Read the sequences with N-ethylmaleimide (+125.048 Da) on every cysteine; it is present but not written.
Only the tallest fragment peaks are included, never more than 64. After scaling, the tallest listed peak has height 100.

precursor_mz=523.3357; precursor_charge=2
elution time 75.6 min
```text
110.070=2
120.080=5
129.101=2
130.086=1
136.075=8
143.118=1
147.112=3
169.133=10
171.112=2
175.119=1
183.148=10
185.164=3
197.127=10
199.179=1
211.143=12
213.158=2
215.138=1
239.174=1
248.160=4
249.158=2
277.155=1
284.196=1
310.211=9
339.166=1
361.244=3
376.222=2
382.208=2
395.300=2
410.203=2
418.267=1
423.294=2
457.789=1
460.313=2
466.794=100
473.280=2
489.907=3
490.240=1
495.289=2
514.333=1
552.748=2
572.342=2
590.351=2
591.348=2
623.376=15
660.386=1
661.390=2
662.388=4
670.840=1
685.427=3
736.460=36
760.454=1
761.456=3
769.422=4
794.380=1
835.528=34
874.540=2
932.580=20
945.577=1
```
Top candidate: LPVLYVLTK [99%]
Modified residues: none
Formula: C52H88N10O12
Calculated mass: 1044.6583 Da
Error: -1.4 ppm
Explained intensity: 84%
Bond coverage: 8 of 8
Order taken from the database: none
Ions assigned: 147.112: y1 | 248.160: y2 | 361.244: y3 | 460.313: y4 | 623.376: y5 | 736.460: y6 | 835.528: y7 | 418.267: y7++ | 932.580: y8 | 466.794: y8++ | 211.143: b2 | 310.211: b3 | 423.294: b4 | 685.427: b6 | 129.101: y1-H2O | 130.086: y1-NH3 | 457.789: y8-H2O++ | 183.148: a2 | 395.300: a4 | 514.333: p-H2O++ | 169.133: internal-PV-CO | 185.164: internal-VL-CO | 197.127: internal-PV | 213.158: internal-VL | 215.138: internal-LT | 249.158: internal-LY-CO | 277.155: internal-LY | 376.222: internal-VLY | 572.342: internal-PVLYV | 136.075: immonium Y

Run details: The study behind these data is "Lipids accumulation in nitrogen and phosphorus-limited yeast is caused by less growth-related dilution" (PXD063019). Species listed for the study: Yarrowia lipolytica and Rhodotorula toruloides. Sample conditions: strain: IFO0880; material: cells; method: label-free data-dependent acquisition, Orbitrap Fusion Lumos. The peptides result from digestion with trypsin. Peptides were fragmented with HCD.